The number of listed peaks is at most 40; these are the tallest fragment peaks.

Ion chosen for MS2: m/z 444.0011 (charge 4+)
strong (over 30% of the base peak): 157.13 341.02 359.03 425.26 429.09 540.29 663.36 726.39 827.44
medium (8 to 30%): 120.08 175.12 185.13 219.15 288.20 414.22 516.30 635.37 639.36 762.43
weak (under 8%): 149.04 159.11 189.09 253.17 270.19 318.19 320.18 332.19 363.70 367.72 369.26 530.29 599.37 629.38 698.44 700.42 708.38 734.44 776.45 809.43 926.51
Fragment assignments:
175.12: y1
288.20: y2
425.26: y3
540.29: y4
639.36: y5
320.18: y5^2
726.39: y6
363.70: y6^2
827.44: y7
414.22: y7^2
926.51: y8
530.29: y13^3
185.13: b2
700.42: b6
270.19: y2-H2O
708.38: y6-H2O
809.43: y7-H2O
219.15: b4-NH3^2
157.13: a2
189.09: internal TS
369.26: internal LRV
516.30: internal LRVM[Oxidation]
120.08: imm(F)
Potential peptides:
#1 ALLRVM[Oxidation]FVTSVDHLR (confidence 99%)
PTMs: oxidation on M6; Molecular formula: C79H133N23O21S; Precursor error: -0.8 ppm; Backbone bonds with an ion: 10 of 14

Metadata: The sample was sourced from Homo sapiens. Proteins were cut into peptides with trypsin. These are HCD spectra.